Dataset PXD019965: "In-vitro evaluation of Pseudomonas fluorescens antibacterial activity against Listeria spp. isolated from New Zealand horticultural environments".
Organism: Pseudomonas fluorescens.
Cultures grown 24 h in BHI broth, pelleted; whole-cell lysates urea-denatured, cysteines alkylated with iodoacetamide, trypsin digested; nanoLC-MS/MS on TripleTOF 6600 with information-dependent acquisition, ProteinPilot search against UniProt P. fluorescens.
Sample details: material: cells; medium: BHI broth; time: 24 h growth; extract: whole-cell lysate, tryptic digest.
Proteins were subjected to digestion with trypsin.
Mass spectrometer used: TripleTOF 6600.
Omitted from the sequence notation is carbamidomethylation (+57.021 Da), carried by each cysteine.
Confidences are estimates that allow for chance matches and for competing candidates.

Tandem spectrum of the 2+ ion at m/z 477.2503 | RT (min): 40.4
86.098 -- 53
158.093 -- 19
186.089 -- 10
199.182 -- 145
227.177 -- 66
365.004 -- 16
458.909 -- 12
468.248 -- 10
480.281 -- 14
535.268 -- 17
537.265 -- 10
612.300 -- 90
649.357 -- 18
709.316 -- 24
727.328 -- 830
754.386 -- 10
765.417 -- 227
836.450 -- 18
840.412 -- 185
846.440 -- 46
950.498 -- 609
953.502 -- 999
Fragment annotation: y4 at 468.248, y6 +GS at 612.300, y7 +D at 727.328, y8 +L at 840.412, b2 +LL at 227.177, y5-H2O at 537.265, y7-H2O at 709.316, a2 at 199.182, precursor at 953.502, imm L/I at 86.098
Putative peptide: LLDGSYGTK (confident)
Precursor error: -0.5 ppm
Intensity explained: 70%
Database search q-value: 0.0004